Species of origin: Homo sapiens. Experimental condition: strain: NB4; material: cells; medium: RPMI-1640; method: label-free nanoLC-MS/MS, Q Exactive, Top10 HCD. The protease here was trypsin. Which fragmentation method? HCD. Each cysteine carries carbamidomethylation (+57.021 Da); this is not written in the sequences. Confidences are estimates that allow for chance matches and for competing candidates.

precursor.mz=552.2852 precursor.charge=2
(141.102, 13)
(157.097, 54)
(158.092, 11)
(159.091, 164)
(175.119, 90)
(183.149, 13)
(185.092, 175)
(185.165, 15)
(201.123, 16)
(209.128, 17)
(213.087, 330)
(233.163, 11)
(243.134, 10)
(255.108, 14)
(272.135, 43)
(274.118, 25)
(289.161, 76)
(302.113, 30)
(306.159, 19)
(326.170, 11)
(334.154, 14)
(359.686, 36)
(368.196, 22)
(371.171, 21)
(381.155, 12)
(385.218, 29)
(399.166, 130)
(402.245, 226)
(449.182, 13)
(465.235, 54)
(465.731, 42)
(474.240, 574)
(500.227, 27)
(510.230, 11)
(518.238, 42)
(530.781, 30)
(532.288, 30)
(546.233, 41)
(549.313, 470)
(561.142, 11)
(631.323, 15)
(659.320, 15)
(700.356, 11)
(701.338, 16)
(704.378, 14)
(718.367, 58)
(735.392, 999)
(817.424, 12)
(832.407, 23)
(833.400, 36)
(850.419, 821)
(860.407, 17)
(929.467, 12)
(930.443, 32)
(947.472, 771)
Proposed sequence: [+43.0058]-IPDWFLNR
Assignment confidence: confident, 99%
Could also be: n/a
PTMs: carbamylation on the N-terminus; Calculated monoisotopic mass: 1102.5560 Da; Share of listed intensity explained: 94%; Source protein: Small ribosomal subunit protein uS13 (RPS18, P62269); Protein positions: 79-86; Organism: Homo sapiens; Precursor neutral mass: 1102.556 Da
Annotated peaks:
(141.102, 13) <?>
(157.097, 54) <b1+>
(158.092, 11) <y1-NH3+>
(159.091, 164) <immonium W>
(175.119, 90) <y1+>
(183.149, 13) <?>
(185.092, 175) <int. PD-CO>
(185.165, 15) <?>
(201.123, 16) <?>
(209.128, 17) <?>
(213.087, 330) <int. PD>
(233.163, 11) <?>
(243.134, 10) <?>
(255.108, 14) <?>
(272.135, 43) <y2-NH3+>
(274.118, 25) <int. DW-CO>
(289.161, 76) <y2+>
(302.113, 30) <int. DW>
(306.159, 19) <int. WF-CO>
(326.170, 11) <?>
(334.154, 14) <int. WF>
(359.686, 36) <y5-NH3++>
(368.196, 22) <y5++>
(371.171, 21) <?>
(381.155, 12) <?>
(385.218, 29) <y3-NH3+>
(399.166, 130) <int. PDW>
(402.245, 226) <y3+>
(449.182, 13) <int. DWF>
(465.235, 54) <y7-H2O++>
(465.731, 42) <y7-NH3++>
(474.240, 574) <y7++>
(500.227, 27) <?>
(510.230, 11) <?>
(518.238, 42) <?>
(530.781, 30) <?>
(532.288, 30) <y4-NH3+>
(546.233, 41) <int. PDWF>
(549.313, 470) <y4+>
(561.142, 11) <?>
(631.323, 15) <?>
(659.320, 15) <int. PDWFL>
(700.356, 11) <?>
(701.338, 16) <?>
(704.378, 14) <?>
(718.367, 58) <y5-NH3+>
(735.392, 999) <y5+>
(817.424, 12) <?>
(832.407, 23) <y6-H2O+>
(833.400, 36) <y6-NH3+>
(850.419, 821) <y6+>
(860.407, 17) <?>
(929.467, 12) <?>
(930.443, 32) <y7-NH3+>
(947.472, 771) <y7+>